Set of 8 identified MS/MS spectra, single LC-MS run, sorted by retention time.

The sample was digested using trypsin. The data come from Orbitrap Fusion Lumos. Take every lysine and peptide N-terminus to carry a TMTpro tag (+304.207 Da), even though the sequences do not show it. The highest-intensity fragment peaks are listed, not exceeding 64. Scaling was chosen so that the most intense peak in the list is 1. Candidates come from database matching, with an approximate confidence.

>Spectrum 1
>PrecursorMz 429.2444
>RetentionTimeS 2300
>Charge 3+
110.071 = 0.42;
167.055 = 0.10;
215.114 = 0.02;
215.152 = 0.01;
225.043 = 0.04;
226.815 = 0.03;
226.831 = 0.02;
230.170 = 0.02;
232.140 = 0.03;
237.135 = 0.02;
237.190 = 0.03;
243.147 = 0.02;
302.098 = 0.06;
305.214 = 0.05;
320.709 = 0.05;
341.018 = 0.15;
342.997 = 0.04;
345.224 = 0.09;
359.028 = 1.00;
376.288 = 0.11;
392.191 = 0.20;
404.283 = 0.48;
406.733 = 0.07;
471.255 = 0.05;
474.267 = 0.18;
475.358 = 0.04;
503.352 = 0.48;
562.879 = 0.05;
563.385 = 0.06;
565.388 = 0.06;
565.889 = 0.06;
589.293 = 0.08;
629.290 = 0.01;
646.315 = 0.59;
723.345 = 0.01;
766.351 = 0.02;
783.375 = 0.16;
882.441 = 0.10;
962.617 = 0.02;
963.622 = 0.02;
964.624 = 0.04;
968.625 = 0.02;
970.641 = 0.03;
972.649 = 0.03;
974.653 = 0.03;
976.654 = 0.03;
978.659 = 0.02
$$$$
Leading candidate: VVHGDELGR
Match confidence: 99%
Close rivals: none in contention
Modified residues: only the fixed ones
Calculated monoisotopic mass: 1284.7111 Da
Residues the ladder does not order: G8-R9
Labelled peaks: imm(H) (110.071), y2-NH3+ (215.114), y2+ (232.140), int VH (237.135), int GDE (302.098), whole tag (305.214), b3++ (320.709), y3+ (345.224), a1+ (376.288), y7++ (392.191), b1+ (404.283), b5++ (406.733), b6++ (471.255), y4+ (474.267), a2+ (475.358), b2+ (503.352), y5+ (589.293), y6-NH3+ (629.290), y6+ (646.315), y7-NH3+ (766.351), y7+ (783.375), y8+ (882.441)

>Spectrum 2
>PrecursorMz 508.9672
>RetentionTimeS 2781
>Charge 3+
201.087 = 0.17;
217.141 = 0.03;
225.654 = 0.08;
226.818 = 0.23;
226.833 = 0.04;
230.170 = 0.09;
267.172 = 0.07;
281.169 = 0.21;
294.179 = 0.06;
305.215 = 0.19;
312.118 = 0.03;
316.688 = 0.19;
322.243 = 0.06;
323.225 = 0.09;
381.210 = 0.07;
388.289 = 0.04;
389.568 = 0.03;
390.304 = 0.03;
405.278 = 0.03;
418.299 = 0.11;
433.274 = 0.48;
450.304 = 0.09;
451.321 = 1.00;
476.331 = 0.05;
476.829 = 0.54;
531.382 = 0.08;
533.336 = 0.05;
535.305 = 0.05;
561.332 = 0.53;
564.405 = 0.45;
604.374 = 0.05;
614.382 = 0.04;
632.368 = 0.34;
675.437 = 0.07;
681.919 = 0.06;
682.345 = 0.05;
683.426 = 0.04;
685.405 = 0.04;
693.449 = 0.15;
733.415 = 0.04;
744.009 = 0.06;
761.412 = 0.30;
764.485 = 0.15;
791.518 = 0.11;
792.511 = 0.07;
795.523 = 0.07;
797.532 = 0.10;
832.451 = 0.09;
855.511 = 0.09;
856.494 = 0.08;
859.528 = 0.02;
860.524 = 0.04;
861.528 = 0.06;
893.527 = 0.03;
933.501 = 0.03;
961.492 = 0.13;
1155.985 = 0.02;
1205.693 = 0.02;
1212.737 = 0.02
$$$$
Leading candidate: QQAEAELK
Match confidence: 99%
Close rivals: none in contention
Modified residues: only the fixed ones
Calculated monoisotopic mass: 1523.8805 Da
Residues the ladder does not order: none
Labelled peaks: int AE (201.087), whole tag (305.215), a1+ (405.278), b1+ (433.274), y1+ (451.321), a2+ (533.336), b2+ (561.332), y2+ (564.405), a3+ (604.374), b3+ (632.368), y3-H2O+ (675.437), y3+ (693.449), a4+ (733.415), b4+ (761.412), y4+ (764.485), b5+ (832.451), y5+ (893.527), a6+ (933.501), b6+ (961.492)

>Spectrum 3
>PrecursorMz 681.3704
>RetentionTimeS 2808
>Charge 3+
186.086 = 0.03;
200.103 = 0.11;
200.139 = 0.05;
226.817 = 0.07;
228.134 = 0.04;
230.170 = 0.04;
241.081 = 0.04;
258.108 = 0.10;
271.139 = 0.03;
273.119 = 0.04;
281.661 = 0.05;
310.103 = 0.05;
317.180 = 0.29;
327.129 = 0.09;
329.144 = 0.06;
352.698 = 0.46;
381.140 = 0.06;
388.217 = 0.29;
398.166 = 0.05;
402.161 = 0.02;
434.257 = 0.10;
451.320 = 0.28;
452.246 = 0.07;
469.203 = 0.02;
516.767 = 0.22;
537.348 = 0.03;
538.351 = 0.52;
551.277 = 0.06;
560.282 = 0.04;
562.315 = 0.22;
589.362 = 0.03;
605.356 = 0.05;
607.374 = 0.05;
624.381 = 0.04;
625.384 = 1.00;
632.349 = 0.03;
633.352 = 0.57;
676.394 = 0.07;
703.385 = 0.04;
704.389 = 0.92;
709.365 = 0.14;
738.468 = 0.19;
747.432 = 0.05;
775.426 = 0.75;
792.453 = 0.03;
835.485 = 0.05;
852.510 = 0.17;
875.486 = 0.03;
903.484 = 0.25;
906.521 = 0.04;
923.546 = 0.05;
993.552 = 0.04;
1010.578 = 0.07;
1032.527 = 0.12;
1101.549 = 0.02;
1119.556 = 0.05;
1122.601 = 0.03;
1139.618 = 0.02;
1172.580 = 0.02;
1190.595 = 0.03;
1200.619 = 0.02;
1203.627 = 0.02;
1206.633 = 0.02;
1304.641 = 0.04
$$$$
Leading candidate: EQAAAQESANLSSK
Match confidence: 99%
Close rivals: none in contention
Modified residues: only the fixed ones
Calculated monoisotopic mass: 2041.0937 Da
Residues the ladder does not order: none
Labelled peaks: int AN (186.086), int QA (200.103), int NL-CO (200.139), int NL (228.134), int QE (258.108), int QAA (271.139), int SAN (273.119), int AQE (329.144), int ESAN (402.161), b1+ (434.257), y1+ (451.320), y2+ (538.351), b2+ (562.315), a3+ (605.356), y3-H2O+ (607.374), y3+ (625.384), b3+ (633.352), a4+ (676.394), b4+ (704.389), y4+ (738.468), a5+ (747.432), b5+ (775.426), y5-NH3+ (835.485), y5+ (852.510), a6+ (875.486), b6+ (903.484), y6-NH3+ (906.521), y6+ (923.546), y7-NH3+ (993.552), y7+ (1010.578), b7+ (1032.527), b8-H2O+ (1101.549), b8+ (1119.556), y8-NH3+ (1122.601), y8+ (1139.618), b9-H2O+ (1172.580), b9+ (1190.595), b10+ (1304.641)

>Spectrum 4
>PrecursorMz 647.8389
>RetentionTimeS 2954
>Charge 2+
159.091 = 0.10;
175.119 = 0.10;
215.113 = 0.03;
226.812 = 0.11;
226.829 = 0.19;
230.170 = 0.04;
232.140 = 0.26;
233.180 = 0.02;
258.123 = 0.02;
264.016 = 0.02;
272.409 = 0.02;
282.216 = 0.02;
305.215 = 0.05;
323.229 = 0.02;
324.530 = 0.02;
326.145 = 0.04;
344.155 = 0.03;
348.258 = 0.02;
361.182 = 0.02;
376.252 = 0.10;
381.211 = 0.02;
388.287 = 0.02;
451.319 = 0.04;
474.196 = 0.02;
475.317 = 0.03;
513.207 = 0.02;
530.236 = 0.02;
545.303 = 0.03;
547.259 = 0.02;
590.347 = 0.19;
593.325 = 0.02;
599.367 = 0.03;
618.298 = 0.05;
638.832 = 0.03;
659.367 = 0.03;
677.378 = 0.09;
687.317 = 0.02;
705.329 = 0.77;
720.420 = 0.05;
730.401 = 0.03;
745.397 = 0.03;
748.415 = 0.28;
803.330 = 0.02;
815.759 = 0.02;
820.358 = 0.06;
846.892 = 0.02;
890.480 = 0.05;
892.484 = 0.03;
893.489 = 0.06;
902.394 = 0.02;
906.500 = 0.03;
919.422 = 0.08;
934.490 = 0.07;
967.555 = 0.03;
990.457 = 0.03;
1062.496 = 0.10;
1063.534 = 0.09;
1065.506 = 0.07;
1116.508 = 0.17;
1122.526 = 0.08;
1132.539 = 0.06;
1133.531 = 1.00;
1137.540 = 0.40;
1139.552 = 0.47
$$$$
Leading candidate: AVDSAWEGR
Match confidence: 99%
Close rivals: none in contention
Modified residues: only the fixed ones
Calculated monoisotopic mass: 1293.6638 Da
Residues the ladder does not order: none
Labelled peaks: imm(W) (159.091), y1+ (175.119), y2-NH3+ (215.113), y2+ (232.140), int AW (258.123), whole tag (305.215), y3-NH3+ (344.155), a1+ (348.258), y3+ (361.182), b1+ (376.252), int SAWE (474.196), b2+ (475.317), y4-NH3+ (530.236), y4+ (547.259), b3+ (590.347), y5+ (618.298), precursor-H2O++ (638.832), b4-H2O+ (659.367), b4+ (677.378), y6-H2O+ (687.317), y6+ (705.329), a5+ (720.420), b5-H2O+ (730.401), b5+ (748.415), y7-NH3+ (803.330), y7+ (820.358), y8-NH3+ (902.394), a6+ (906.500), y8+ (919.422), b6+ (934.490), b7+ (1063.534)

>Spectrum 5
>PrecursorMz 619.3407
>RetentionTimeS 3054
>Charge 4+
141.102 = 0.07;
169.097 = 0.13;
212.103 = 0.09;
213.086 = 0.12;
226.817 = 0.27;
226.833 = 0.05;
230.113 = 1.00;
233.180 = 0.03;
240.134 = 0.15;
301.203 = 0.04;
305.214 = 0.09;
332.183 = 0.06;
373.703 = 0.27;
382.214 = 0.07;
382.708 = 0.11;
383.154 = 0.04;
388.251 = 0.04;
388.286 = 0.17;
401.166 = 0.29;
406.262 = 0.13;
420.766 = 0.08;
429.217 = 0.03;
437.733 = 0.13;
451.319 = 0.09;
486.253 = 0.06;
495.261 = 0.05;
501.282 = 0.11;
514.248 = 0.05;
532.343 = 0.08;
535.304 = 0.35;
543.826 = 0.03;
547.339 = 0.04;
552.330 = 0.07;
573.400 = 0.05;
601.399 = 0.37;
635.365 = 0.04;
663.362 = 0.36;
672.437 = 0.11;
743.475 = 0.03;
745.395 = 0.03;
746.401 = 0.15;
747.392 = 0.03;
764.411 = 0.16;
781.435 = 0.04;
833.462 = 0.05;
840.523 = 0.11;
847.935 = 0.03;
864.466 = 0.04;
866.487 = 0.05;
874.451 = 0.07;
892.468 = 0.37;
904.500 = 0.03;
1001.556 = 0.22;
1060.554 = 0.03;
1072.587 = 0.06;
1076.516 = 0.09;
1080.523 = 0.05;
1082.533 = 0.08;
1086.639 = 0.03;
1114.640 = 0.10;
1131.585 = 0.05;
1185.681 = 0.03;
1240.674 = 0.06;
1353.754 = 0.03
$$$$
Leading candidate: TEQTQPAAPAKPTSDIPN
Match confidence: 99%
Close rivals: none in contention
Modified residues: only the fixed ones
Calculated monoisotopic mass: 2473.3310 Da
Residues the ladder does not order: P6-A7, P9-K11, P12-I16, P17-N18
Labelled peaks: y2-H2O+ (212.103), y2-NH3+ (213.086), y2+ (230.113), int PAA (240.134), whole tag (305.214), int PTSD (401.166), b1+ (406.262), int PTSDI (514.248), b2+ (535.304), int PAK (601.399), a3+ (635.365), b3+ (663.362), int APAK (672.437), b4-H2O+ (746.401), b4+ (764.411), int PAAPAK (840.523), b11++ (866.487), b5-H2O+ (874.451), b5+ (892.468), b7+ (1060.554), b8+ (1131.585)

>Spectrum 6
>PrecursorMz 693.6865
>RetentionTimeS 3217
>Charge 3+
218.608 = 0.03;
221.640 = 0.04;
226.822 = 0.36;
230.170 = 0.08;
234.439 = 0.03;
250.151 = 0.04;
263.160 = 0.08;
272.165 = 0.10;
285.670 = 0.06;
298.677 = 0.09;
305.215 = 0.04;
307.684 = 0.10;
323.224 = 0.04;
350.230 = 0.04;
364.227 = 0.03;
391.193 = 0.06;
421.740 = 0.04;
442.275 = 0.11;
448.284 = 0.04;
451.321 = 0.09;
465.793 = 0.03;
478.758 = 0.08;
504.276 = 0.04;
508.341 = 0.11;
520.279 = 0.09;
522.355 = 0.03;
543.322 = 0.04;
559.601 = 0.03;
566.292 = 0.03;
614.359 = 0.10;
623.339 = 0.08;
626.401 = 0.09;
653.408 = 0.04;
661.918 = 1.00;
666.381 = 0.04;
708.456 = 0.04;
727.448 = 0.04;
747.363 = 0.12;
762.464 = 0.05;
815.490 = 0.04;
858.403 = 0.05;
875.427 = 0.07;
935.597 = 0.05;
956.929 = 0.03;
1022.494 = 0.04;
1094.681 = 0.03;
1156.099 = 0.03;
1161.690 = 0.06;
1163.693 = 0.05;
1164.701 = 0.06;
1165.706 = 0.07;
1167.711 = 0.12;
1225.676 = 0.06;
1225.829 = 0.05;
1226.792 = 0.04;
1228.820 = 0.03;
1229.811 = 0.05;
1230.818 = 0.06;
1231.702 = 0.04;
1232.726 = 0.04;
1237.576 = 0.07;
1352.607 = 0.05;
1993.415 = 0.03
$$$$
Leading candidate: HTAIDGGTFQNEITDR
Match confidence: 99%
Close rivals: none in contention
Modified residues: only the fixed ones
Calculated monoisotopic mass: 2078.0353 Da
Residues the ladder does not order: N11-E12, T14-R16
Labelled peaks: b1++ (221.640), b2-H2O++ (263.160), b2++ (272.165), b3-H2O++ (298.677), whole tag (305.215), b3++ (307.684), b4++ (364.227), y3+ (391.193), b5++ (421.740), b1+ (442.275), b7++ (478.758), y4+ (504.276), b8-H2O++ (520.279), b2+ (543.322), b3+ (614.359), b4+ (727.448), y6+ (747.363), y7-NH3+ (858.403), y7+ (875.427), y8+ (1022.494), y11+ (1237.576), y12+ (1352.607)

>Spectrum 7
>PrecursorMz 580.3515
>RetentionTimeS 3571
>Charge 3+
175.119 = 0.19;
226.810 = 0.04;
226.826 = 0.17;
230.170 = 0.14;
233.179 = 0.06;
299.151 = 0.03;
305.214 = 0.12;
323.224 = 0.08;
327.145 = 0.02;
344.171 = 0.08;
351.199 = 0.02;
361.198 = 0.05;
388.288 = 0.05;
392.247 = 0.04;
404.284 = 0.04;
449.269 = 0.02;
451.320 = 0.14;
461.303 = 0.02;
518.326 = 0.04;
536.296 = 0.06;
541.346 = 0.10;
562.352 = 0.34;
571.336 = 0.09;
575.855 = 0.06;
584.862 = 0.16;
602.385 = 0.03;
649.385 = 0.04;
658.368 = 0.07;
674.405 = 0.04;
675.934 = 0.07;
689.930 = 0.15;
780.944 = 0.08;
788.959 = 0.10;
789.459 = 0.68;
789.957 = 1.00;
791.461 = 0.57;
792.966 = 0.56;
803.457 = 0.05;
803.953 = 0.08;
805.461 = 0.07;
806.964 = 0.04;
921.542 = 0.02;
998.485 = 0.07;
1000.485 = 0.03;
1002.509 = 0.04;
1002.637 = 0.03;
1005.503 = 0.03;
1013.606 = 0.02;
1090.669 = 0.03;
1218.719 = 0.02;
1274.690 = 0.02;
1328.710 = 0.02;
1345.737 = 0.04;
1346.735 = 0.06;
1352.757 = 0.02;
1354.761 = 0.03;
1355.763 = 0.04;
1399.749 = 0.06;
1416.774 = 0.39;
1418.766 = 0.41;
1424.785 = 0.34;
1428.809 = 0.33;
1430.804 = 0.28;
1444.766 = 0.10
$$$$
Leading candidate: SGSIKSPIWR
Match confidence: 90%
Close rivals: none in contention
Modified residues: only the fixed ones
Calculated monoisotopic mass: 1738.0387 Da
Residues the ladder does not order: P7-I8
Labelled peaks: y1+ (175.119), whole tag (305.214), y2-NH3+ (344.171), y2+ (361.198), b1+ (392.247), b2+ (449.269), b3+ (536.296), b5++ (541.346), y4+ (571.336), b6-H2O++ (575.855), b6++ (584.862), y7++ (602.385), b4+ (649.385), y5+ (658.368), y9++ (674.405), b8++ (689.930), y6+ (1090.669)

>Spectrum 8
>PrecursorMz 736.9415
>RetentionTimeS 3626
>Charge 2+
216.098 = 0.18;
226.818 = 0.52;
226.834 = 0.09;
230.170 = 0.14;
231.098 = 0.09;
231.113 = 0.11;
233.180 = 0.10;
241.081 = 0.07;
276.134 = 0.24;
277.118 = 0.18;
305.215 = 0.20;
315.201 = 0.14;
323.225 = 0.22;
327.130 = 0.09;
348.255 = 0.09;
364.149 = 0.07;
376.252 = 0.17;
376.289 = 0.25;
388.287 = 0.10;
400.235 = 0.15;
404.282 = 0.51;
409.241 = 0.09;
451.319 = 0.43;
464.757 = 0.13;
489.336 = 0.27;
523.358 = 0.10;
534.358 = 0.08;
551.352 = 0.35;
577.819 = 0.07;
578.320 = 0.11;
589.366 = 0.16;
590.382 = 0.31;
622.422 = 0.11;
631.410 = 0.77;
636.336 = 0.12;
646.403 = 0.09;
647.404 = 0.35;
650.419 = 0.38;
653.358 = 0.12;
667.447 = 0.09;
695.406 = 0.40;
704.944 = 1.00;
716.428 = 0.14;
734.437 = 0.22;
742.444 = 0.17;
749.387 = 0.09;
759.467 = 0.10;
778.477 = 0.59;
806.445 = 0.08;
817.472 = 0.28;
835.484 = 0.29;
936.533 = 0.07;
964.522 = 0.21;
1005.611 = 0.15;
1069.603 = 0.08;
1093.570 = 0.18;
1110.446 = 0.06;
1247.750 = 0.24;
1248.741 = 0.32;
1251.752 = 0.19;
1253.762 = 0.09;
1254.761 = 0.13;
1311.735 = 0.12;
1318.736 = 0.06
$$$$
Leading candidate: VFVQPM[+15.9949]K
Match confidence: 95%
Close rivals: none in contention
Modified residues: oxidation on M6
Calculated monoisotopic mass: 1471.8718 Da
Residues the ladder does not order: P5-M6
Labelled peaks: whole tag (305.215), a1+ (376.289), b1+ (404.282), y1+ (451.319), a2+ (523.358), y2-CH4SO+ (534.358), b2+ (551.352), a3+ (622.422), y3-CH4SO+ (631.410), b3+ (650.419), y3+ (695.406), precursor-CH4SO++ (704.944), y4-CH4SO+ (759.467), b4+ (778.477), y4-NH3+ (806.445), y6-CH4SO+ (1005.611), y6+ (1069.603)